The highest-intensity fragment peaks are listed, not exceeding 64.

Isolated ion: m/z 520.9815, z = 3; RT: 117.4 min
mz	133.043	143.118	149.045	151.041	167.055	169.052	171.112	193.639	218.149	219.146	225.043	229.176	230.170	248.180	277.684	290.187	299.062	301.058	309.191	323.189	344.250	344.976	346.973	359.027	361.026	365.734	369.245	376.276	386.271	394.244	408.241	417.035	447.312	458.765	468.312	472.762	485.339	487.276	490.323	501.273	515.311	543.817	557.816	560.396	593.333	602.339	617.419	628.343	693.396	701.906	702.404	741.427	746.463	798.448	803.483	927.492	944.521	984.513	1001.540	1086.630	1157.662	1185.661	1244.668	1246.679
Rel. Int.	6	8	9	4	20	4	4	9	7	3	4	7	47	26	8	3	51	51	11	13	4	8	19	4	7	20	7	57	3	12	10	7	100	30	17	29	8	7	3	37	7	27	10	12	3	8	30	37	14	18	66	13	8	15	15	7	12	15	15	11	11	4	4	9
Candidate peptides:
1. [TMT6plex]-RVC[Carbamidomethyl]LGEGLAK[TMT6plex] - 0.99
Calculated mass: 1559.9223 Da; Precursor mass error: +0.2 ppm; Matched intensity: 53%; Protein match: Cytochrome P450 2S1 (CYP2S1, Q96SQ9); Residues: 438-447
Peak annotations:
376.28  y_1
447.31  y_2
560.40  y_3
617.42  y_4
746.46  y_5
803.48  y_6
386.27  b_1
193.64  b_1(2+)
485.34  b_2
323.19  b_3(2+)
408.24  b_5(2+)
944.52  b_6
472.76  b_6(2+)
1001.54  b_7
501.27  b_7(2+)
557.82  b_8(2+)
1185.66  b_9
593.33  b_9(2+)
1157.66  y_9-18
468.31  b_2-17
628.34  b_3-17
741.43  b_4-17
798.45  b_5-17
927.49  b_6-17
984.51  b_7-17
515.31  parent-17(3+)
143.12  int(LG-28)
171.11  int(LG)
133.04  imm C(cam)
230.17  tag ion

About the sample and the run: This one is from Homo sapiens. Conditions of this sample: material: lung tissue; clinical group: never-smoker lung adenocarcinoma without EGFR or ALK alteration; extract: tryptic peptides, high-pH reversed-phase fraction, global proteome; fraction: 12. Protease for the digest: trypsin. Acquisition details: instrument Q Exactive, fragmentation HCD.